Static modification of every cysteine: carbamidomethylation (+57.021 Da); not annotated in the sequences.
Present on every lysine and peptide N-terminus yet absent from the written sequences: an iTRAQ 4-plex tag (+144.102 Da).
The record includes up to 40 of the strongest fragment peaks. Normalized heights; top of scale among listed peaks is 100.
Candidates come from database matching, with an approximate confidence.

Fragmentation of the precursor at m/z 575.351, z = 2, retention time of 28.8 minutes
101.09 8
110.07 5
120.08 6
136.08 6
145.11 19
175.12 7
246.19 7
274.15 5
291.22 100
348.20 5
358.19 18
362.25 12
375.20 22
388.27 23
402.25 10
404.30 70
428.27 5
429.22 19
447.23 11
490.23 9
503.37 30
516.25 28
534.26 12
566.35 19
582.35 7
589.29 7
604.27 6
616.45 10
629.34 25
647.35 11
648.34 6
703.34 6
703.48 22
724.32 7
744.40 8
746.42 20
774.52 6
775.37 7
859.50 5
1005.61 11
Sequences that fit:
  GSSASLVLK 90%
Chemical formula: C45[13C]6H92N12[15N]2O15; Calculated monoisotopic mass: 1148.7009 Da; Matched intensity: 69%; Bonds covered: 6 of 8; Source protein: Solute carrier family 25 member 3 (SLC25A3, Q00325); Taxon: Homo sapiens; Measured neutral mass: 1148.687 Da; Order not shown by the fragments: G1-S3
Explained peaks:
291.22  y1 +K
404.30  y2 +L
503.37  y3 +V
616.45  y4 +L
703.48  y5 +S
774.52  y6 +A
447.23  b4
534.26  b5 +S
647.35  b6 +L
746.42  b7 +V
859.50  b8 +L
358.19  b3-H2O
429.22  b4-H2O
516.25  b5-H2O
629.34  b6-H2O
348.20  a3
566.35  parent-H2O²⁺
145.11  whole tag

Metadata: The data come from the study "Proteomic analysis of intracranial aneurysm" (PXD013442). Derived from Homo sapiens. Protease used: trypsin. Setup: LTQ Orbitrap, HCD.